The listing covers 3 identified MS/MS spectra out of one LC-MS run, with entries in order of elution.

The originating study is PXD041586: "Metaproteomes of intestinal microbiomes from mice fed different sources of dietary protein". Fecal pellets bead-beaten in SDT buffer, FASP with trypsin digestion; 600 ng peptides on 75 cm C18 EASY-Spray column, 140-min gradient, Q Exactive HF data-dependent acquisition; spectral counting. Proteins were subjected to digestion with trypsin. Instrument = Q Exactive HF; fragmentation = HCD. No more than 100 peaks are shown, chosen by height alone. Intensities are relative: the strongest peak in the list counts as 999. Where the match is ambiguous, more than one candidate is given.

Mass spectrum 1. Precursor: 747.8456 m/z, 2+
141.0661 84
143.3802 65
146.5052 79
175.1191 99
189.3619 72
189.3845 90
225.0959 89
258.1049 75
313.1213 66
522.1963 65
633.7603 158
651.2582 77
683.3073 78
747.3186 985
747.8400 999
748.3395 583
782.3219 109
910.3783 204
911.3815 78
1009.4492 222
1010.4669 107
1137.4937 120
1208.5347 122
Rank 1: GTQAQVQEEYEGR, probability 0.90
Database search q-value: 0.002
Annotation: b2-H2O+ 141.0661; y1+ 175.1191; QE internal 258.1049; precursor++ 747.8400; precursor++ isotope 748.3395; y6+ 782.3219; y7+ 910.3783; y7+ isotope 911.3815; y8+ 1009.4492; y9+ 1137.4937; y10+ 1208.5347

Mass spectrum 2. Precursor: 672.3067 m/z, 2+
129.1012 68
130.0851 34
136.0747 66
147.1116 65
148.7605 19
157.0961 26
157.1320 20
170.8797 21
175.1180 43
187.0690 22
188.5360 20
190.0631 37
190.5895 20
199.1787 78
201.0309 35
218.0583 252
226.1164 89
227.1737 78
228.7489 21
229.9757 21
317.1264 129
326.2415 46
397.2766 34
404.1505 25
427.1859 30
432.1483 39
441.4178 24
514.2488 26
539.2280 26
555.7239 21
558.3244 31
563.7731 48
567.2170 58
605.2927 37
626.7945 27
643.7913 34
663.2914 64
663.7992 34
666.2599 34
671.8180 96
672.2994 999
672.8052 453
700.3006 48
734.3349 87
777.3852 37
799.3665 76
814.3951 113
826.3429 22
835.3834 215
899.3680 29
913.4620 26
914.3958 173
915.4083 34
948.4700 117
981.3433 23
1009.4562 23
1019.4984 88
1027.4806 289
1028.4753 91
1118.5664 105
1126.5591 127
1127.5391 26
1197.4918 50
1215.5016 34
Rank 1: GC[Carbamidomethyl]VLDVC[Carbamidomethyl]LGGGSK plus a sodium ion in place of a proton (+21.982 Da), site not determined, probability 0.90
Annotation: y1-H2O+ 129.1012; y1-NH3+ 130.0851; y1+ 147.1116; a2+ 190.0631; b2+ 218.0583; b3+ 317.1264; y10++ 514.2488; y11++ 563.7731; b5+ 567.2170; y12++ 643.7913; precursor-H2O++ 663.2914; precursor-H2O++ isotope 663.7992; precursor++ 672.2994; precursor++ isotope 672.8052; y8+ 777.3852; y9+ 914.3958; y10-H2O+ 1009.4562; y10+ 1027.4806; y10+ isotope 1028.4753; y11+ 1126.5591; b12+ 1197.4918

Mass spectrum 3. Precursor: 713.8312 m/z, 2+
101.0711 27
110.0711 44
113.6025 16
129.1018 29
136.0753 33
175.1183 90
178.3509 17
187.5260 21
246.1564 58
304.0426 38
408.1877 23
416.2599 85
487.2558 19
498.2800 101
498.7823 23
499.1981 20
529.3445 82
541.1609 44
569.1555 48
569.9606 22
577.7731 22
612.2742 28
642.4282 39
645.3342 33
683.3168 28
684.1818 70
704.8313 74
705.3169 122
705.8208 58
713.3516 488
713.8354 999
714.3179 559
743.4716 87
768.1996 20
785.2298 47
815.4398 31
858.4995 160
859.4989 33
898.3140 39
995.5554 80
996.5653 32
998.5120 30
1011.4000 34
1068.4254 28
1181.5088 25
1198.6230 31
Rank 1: C[Pyro-carbamidomethyl]C[Carbamidomethyl]QHDTILGIAR, probability 0.90
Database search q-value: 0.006
Annotation: Q immonium 101.0711; H immonium 110.0711; y1+ 175.1183; y2+ 246.1564; b2+ 304.0426; y4+ 416.2599; y9++ 498.2800; y9++ isotope 498.7823; y5+ 529.3445; a4+ 541.1609; b4+ 569.1555; y6+ 642.4282; b5+ 684.1818; precursor-H2O++ 704.8313; precursor-NH3++ 705.3169; precursor-NH3++ isotope 705.8208; y7+ 743.4716; b6-NH3+ 768.1996; b6+ 785.2298; y8+ 858.4995; y8+ isotope 859.4989; b7+ 898.3140; y9+ 995.5554; y9+ isotope 996.5653; b8+ 1011.4000; b9+ 1068.4254; b10+ 1181.5088